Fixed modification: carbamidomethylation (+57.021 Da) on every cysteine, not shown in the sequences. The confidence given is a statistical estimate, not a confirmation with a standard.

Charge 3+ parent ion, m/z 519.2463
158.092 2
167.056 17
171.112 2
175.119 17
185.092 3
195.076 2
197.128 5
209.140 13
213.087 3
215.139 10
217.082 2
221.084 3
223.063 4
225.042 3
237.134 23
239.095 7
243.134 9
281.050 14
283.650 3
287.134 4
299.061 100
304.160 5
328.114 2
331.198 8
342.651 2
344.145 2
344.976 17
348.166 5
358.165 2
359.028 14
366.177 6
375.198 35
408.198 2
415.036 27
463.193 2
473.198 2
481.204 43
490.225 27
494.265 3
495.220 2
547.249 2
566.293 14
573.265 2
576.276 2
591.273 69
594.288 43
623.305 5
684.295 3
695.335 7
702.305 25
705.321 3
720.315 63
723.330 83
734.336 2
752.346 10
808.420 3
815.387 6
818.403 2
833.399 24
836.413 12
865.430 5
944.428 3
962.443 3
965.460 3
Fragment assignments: 158.092 = y1-NH3; 175.119 = y1; 209.140 = a2; 215.139 = internal-IE-CO; 217.082 = internal-TD; 237.134 = b2; 243.134 = internal-IE; 287.134 = y2-NH3; 304.160 = y2; 344.145 = internal-VED; 348.166 = b3-H2O; 366.177 = b3; 375.198 = y3; 408.198 = y7-H2O^2+; 463.193 = b4-H2O; 473.198 = y4-NH3; 481.204 = b4; 490.225 = y4; 566.293 = a5; 573.265 = y5-H2O; 576.276 = b5-H2O; 591.273 = y5; 594.288 = b5; 695.335 = a6; 702.305 = y6-H2O; 705.321 = b6-H2O; 720.315 = y6; 723.330 = b6; 808.420 = a7; 815.387 = y7-H2O; 818.403 = b7-H2O; 833.399 = y7; 836.413 = b7; 944.428 = y8-H2O; 962.443 = y8; 965.460 = b8
Top candidate: HVEDIEIETDAER [almost certain, 99%]
Mods: none
Chemical formula: C64H102N18O27
Calculated monoisotopic mass: 1554.7162 Da
Precursor mass error: +0.6 ppm
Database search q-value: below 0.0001
Protein: OsmC family peroxiredoxin (aq_1515, O67481)
Position in protein: 66-78
Taxon: Aquifex aeolicus
Measured neutral mass: 1554.717 Da

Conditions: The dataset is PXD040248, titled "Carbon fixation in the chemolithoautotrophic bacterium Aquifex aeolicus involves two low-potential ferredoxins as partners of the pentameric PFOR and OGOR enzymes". The specimen is from Aquifex aeolicus. Experimental condition: strain: VF5; material: cells; medium: SME mineral medium with thiosulfate under H2/CO2; time: late exponential phase; extract: total protein extract (5% SDS), S-Trap digestion. The enzyme used for digestion was trypsin. Fragmentation was carried out by HCD, with Q Exactive as the instrument.